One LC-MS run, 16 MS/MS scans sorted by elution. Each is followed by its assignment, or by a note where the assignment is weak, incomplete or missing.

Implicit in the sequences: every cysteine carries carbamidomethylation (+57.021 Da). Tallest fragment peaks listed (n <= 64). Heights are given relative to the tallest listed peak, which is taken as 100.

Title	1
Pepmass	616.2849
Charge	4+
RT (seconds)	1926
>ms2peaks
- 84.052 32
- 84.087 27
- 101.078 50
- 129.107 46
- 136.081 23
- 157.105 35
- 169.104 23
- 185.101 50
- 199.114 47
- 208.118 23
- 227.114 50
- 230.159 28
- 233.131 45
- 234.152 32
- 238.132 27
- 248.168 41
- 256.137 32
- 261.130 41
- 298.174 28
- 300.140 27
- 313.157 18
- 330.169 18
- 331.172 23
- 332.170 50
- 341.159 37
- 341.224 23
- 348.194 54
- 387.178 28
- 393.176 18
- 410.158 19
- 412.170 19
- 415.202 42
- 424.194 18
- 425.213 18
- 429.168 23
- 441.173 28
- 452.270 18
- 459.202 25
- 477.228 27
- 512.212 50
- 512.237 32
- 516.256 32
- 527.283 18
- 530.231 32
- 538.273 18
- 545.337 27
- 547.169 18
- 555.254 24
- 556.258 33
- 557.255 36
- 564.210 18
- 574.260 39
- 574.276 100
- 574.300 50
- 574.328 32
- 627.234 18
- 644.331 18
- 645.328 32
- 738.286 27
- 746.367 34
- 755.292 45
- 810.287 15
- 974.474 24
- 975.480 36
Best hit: ETNNANEAQPSPYATQTAPENSK (0.90)
What each peak is:
  574.276 y5+
  348.194 y3+
  512.212 b5-H2O+
  755.292 b7-H2O+
  975.480 y9+
  557.255 y5-NH3+
  746.367 y7+
  530.231 b5+
  645.328 y6+
  441.173 b4-H2O+
  477.228 y4+
  627.234 b6-NH3+

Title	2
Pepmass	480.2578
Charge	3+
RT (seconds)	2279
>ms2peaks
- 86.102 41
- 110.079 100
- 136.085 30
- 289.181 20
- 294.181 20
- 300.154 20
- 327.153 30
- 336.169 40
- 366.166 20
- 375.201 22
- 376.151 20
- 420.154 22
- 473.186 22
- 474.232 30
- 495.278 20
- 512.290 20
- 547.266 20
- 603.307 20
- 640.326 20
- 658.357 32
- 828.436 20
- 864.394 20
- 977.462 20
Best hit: no confident match

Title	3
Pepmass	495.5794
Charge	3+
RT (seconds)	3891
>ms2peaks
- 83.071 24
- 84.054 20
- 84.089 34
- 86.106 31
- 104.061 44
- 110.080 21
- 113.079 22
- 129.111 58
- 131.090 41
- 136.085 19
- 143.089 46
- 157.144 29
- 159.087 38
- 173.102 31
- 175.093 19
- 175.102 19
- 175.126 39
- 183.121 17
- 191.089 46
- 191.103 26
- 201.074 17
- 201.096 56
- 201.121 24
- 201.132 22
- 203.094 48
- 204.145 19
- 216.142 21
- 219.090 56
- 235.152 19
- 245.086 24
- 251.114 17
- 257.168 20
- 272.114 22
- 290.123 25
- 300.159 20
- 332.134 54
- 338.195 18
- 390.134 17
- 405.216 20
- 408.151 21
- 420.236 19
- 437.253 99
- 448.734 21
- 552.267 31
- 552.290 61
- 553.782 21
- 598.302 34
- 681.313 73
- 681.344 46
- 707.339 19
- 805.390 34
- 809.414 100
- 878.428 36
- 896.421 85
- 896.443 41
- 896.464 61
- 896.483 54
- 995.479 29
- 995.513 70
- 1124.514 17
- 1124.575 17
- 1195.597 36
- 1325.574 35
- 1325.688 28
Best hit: ASMAEVSKEDYVR (0.99)
What each peak is:
  809.414 y6+
  437.253 y3+
  681.313 y5+
  995.513 y8+
  896.443 y7+
  1195.597 y10+
  878.428 y7-H2O+
  598.302 y10++
  552.267 y4+
  448.734 y7++
  553.782 y9-H2O++
  405.216 y6++
  707.339 y12++
  1124.575 y9+

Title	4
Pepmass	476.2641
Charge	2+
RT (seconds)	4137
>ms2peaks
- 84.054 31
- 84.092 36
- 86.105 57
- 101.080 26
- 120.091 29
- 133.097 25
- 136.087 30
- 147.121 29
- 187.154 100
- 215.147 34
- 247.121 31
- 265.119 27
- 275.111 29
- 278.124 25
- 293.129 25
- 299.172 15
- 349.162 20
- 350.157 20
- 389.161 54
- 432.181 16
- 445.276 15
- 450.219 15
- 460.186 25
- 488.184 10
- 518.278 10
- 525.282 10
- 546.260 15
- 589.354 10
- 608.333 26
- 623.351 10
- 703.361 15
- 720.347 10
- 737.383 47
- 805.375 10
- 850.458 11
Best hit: TLEYNALK (0.85)
What each peak is:
  737.383 y6+
  608.333 y5+
  445.276 y4+
  850.458 y7+
  720.347 y6-NH3+

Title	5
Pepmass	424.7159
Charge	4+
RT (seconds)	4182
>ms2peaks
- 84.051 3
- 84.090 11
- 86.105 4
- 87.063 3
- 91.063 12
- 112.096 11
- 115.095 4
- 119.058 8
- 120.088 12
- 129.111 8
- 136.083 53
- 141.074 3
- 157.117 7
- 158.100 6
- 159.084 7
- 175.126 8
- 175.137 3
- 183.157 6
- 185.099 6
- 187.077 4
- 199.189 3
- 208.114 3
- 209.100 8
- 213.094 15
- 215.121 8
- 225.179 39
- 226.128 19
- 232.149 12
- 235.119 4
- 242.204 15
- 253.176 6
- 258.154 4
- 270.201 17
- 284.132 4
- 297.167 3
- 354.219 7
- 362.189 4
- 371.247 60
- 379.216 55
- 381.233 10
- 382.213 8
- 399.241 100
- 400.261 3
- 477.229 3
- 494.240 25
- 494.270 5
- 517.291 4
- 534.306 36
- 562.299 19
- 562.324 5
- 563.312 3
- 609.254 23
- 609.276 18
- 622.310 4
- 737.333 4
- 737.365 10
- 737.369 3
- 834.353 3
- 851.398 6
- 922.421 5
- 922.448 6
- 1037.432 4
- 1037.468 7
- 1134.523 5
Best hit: unidentified

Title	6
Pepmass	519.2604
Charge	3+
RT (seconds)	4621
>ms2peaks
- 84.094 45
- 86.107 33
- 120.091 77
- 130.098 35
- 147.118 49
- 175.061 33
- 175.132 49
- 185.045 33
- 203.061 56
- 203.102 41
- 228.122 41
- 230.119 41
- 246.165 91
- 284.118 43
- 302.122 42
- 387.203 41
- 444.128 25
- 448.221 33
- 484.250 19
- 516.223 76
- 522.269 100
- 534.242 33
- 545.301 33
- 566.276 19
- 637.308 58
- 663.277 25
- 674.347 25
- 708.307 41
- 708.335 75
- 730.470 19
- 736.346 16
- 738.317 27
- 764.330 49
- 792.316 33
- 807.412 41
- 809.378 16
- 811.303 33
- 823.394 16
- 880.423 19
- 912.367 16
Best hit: no reliable match

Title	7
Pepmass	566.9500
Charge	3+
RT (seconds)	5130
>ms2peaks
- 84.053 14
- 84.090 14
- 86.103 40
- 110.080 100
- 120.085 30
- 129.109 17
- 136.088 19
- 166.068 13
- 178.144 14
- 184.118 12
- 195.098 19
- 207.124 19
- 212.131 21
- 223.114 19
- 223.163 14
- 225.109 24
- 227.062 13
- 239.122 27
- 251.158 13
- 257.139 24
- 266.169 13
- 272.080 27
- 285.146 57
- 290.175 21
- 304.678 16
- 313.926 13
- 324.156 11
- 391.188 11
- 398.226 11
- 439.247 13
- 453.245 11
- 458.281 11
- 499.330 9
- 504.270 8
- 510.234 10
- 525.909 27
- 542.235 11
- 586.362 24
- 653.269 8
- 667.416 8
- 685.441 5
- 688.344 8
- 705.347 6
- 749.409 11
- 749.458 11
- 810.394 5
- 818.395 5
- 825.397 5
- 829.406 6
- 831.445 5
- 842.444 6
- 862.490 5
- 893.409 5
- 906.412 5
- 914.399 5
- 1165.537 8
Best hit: no confident match

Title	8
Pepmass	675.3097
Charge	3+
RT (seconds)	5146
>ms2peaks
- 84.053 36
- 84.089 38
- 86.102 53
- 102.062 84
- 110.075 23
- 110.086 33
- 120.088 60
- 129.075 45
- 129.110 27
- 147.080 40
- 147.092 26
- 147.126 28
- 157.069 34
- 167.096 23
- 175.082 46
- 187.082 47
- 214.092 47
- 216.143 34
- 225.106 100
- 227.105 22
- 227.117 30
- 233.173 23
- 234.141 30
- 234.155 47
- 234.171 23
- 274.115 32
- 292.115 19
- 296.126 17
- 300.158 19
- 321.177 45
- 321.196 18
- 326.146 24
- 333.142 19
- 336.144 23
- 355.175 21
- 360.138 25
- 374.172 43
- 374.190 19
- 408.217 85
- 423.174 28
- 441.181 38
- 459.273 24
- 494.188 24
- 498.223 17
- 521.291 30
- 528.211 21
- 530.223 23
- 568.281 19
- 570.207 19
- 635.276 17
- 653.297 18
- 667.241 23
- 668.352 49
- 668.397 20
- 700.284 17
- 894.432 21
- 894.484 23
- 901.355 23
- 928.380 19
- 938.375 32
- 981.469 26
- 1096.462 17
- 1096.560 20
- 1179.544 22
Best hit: SSGELESHTDSPEFISSSK (0.90)
What each peak is:
  408.217 y4+
  668.352 y6+
  321.177 y3+
  234.141 y2+
  521.291 y5+
  981.469 y9+
  1179.544 y11-H2O+
  894.432 y8+
  928.380 b9+

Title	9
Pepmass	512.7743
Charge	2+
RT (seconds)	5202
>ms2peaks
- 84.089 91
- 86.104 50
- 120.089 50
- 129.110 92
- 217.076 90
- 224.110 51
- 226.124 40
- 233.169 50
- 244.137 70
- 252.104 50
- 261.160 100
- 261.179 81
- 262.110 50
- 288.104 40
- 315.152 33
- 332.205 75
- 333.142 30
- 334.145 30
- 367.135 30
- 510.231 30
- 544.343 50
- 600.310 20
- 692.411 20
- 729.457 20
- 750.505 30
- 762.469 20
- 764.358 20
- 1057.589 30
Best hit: unknown

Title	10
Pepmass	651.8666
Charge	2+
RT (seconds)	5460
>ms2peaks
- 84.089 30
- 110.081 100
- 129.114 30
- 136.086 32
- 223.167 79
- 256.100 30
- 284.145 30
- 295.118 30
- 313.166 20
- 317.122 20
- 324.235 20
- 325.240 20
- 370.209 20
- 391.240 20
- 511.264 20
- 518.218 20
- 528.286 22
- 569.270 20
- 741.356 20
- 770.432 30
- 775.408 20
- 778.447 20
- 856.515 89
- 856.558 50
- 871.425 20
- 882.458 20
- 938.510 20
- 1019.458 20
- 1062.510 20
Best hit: unidentified

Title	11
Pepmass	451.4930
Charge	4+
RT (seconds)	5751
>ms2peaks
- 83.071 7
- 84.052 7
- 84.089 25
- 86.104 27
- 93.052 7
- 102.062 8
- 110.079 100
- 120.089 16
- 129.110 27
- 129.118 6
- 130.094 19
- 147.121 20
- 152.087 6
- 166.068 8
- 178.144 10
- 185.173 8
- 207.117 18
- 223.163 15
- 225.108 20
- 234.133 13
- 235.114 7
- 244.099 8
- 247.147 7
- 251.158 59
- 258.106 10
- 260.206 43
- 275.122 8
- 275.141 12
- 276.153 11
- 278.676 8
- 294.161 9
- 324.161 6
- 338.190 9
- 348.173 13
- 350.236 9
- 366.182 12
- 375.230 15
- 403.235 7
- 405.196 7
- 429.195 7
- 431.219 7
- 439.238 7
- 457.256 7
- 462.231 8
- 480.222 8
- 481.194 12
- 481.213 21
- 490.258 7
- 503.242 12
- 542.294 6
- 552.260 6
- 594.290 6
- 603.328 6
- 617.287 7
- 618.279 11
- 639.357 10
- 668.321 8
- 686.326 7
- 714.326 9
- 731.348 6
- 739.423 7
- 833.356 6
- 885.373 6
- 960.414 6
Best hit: not identified

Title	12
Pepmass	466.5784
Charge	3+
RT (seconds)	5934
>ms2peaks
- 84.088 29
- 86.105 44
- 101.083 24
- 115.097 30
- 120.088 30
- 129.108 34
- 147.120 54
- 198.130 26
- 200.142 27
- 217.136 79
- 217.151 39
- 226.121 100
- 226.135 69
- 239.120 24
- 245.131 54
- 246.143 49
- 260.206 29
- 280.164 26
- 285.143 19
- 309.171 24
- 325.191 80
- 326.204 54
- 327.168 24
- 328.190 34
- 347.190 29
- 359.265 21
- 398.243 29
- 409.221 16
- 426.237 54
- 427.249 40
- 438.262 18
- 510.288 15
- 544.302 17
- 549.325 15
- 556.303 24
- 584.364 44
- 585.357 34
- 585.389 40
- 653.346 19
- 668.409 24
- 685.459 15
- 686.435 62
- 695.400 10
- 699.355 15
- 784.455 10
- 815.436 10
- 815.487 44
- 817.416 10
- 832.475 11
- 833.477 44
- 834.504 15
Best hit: not identified

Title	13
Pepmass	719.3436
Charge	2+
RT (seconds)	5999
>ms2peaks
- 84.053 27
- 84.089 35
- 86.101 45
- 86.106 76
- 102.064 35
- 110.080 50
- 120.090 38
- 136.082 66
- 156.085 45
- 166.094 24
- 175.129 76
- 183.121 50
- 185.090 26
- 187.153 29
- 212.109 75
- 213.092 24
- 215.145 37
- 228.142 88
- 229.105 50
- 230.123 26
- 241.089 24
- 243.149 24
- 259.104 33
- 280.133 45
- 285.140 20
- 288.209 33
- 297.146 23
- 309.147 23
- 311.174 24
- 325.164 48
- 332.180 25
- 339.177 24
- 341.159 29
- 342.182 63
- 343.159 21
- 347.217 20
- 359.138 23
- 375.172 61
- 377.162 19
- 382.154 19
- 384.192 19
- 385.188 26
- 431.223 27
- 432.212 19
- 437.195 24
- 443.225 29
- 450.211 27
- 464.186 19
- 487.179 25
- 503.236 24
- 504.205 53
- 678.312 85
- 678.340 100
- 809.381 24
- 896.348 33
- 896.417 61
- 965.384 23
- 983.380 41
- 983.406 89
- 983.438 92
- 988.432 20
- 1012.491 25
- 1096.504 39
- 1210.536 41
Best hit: INNLSSMPNYER (0.90)
What each peak is:
  983.438 y8+
  678.312 y5+
  342.182 b3+
  1210.536 y10+
  1096.504 y9+

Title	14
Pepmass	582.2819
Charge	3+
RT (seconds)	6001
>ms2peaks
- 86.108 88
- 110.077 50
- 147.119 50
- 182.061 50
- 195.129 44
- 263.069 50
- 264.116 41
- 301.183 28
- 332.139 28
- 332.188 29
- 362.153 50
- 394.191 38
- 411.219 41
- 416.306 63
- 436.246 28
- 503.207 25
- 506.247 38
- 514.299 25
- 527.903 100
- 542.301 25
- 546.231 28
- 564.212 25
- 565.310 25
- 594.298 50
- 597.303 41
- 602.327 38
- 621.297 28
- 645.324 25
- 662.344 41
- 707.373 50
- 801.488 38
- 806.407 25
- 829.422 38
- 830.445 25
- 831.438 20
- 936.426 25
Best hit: unknown

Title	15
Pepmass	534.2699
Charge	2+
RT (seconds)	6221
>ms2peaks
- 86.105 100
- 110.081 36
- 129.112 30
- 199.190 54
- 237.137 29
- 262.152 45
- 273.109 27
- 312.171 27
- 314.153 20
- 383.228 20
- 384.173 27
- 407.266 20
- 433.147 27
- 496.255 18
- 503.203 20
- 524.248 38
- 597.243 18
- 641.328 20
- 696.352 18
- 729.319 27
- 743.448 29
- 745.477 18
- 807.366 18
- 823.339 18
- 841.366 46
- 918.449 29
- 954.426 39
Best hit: unknown

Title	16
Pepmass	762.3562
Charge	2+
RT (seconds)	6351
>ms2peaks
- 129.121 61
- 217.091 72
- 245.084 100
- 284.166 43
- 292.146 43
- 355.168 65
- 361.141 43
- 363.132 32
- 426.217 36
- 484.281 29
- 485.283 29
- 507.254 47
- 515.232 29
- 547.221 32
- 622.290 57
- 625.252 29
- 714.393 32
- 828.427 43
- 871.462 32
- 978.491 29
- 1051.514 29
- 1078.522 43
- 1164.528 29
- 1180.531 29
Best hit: DEVTTEGGLDCSLK (0.55)
What each peak is:
  622.290 y5+
  507.254 y4+
  1180.531 y11+

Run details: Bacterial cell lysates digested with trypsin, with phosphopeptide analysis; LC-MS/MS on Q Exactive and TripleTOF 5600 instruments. Conditions of this sample: organism: Helicobacter pylori. The digest was prepared with trypsin.